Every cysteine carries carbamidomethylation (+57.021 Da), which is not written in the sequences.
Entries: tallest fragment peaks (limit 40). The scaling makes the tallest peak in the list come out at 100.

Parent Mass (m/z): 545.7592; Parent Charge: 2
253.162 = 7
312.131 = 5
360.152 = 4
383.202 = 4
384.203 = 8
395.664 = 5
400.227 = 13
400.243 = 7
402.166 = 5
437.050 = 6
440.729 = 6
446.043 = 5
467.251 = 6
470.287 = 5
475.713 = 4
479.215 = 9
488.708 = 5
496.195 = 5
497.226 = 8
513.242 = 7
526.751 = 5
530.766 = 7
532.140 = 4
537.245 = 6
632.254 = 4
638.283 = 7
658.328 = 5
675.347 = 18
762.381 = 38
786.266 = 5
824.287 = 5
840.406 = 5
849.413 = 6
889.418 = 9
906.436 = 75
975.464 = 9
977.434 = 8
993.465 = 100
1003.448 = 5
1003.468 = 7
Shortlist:
#1 PSGSSQFPQR (99%)
Mods: none
Theoretical neutral mass: 1089.5203 Da
Mass error: -15.1 ppm
Intensity explained: 60%
Backbone bonds with an ion: 6 of 9
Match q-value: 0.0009
Peak assignments: y9 993.47, y8 906.44, y6 762.38, y5 675.35, y3 400.23, y9-H2O 975.46, y7 849.41, precursor-NH3++ 537.25, y5-NH3 658.33, y3-NH3 383.20

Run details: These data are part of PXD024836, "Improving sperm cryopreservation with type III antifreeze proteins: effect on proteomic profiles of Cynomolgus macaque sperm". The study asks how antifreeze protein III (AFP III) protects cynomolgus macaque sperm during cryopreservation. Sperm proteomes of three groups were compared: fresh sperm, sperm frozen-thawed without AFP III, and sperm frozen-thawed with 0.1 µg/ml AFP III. Digestion: trypsin. Tandem mass spectra were obtained on timsTOF Pro.